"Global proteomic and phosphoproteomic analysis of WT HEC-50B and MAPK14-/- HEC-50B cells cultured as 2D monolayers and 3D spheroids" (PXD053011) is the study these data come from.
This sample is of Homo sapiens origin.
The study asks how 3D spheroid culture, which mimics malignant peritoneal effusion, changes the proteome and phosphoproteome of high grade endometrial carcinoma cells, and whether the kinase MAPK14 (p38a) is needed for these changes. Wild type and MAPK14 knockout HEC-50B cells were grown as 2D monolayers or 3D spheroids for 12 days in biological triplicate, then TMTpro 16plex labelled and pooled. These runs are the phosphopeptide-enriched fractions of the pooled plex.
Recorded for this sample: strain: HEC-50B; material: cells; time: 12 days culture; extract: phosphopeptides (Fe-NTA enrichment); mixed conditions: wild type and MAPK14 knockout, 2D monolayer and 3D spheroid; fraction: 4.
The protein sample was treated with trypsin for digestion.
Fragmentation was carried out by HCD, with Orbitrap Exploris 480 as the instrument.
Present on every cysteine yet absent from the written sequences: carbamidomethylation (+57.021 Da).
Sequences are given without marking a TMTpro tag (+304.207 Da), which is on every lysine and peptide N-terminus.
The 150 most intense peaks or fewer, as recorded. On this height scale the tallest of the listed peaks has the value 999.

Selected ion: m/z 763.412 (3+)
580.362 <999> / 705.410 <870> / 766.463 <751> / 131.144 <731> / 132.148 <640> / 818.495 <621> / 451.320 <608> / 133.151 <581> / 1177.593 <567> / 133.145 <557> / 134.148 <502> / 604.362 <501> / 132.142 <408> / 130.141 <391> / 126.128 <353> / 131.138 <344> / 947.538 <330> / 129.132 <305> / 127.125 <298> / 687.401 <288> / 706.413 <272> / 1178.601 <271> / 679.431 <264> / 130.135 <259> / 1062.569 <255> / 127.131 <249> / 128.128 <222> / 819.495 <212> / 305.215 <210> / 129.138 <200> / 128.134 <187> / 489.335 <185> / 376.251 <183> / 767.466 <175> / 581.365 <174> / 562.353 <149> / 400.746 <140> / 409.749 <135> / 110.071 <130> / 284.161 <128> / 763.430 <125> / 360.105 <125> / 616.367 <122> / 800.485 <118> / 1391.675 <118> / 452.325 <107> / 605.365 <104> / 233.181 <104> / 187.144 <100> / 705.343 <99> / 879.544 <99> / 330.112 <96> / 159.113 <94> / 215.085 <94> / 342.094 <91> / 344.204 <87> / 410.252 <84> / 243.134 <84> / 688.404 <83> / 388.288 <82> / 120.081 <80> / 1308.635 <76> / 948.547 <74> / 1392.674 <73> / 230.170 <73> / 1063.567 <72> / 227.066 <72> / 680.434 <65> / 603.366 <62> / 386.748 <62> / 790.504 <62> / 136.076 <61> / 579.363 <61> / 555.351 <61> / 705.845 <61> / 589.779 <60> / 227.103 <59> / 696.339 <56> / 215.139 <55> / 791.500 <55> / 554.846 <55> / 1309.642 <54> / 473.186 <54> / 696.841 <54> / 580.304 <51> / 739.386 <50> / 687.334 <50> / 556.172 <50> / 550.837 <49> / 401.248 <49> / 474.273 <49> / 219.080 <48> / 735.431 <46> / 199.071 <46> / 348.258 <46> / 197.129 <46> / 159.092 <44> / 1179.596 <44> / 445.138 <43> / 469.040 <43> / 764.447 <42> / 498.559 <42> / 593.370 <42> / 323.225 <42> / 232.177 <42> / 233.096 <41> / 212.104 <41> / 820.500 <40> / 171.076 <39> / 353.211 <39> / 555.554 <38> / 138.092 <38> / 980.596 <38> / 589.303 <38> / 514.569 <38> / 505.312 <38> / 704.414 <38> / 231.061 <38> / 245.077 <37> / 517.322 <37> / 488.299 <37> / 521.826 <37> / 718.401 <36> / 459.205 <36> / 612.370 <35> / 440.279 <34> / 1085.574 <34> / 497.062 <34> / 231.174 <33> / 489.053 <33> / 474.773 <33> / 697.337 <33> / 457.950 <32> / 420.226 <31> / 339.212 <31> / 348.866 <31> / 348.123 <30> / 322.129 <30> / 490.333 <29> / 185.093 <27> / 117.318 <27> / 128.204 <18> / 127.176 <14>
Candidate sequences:
- ALDTLEDDMTISVEK - 0.99
Modified residues: only the fixed ones | Calculated monoisotopic mass: 2287.2114 Da | Backbone bonds with an ion: 14 of 14 | Source protein: Squalene synthase (FDFT1, P37268) | Protein positions: 78-92 | Measured neutral mass: 2287.214 Da | Residues the ladder does not order: none
Assigned peaks:
y(1) 451.32
y(2) 580.36
y(3) 679.43
y(4) 766.46
y(5) 879.54
y(5)++ 440.28
y(6) 980.60
b(1) 376.25
b(2) 489.34
b(3) 604.36
b(4) 705.41
b(5) 818.50
b(6) 947.54
b(7) 1062.57
b(8) 1177.59
b(9) 1308.64
y(2)-H2O 562.35
b(4)-H2O 687.40
b(5)-H2O 800.49
b(10)-H2O 1391.68
a(1) 348.26
a(5) 790.50
internal TL-CO 187.14
internal TL-H2O 197.13
internal MT-H2O 215.09
internal TL 215.14
internal ED-H2O 227.07
internal DD 231.06
internal MT 233.10
internal LE 243.13
internal ED 245.08
internal DMT-H2O 330.11
internal EDD-H2O 342.09
internal DMT 348.12
internal EDD 360.11
internal DTLE 459.21
internal LEDD 473.19
whole tag 305.22
reporter 126.13
reporter 127.13
reporter 127.13
reporter 128.13
reporter 128.13
reporter 129.13
reporter 129.14
reporter 130.14
reporter 130.14
reporter 131.14
reporter 131.14
reporter 132.14
reporter 132.15
reporter 133.15
reporter 133.15
reporter 134.15
y(1) isotope 452.33
y(2) isotope 581.37
b(3) isotope 605.37
y(3) isotope 680.43
b(4)-H2O isotope 688.40
b(4) isotope 706.41
y(4) isotope 767.47
b(5) isotope 819.50
b(5) 2nd isotope 820.50
b(6) isotope 948.55
b(7) isotope 1063.57
b(8) isotope 1178.60
b(8) 2nd isotope 1179.60
b(9) isotope 1309.64
b(10)-H2O isotope 1392.67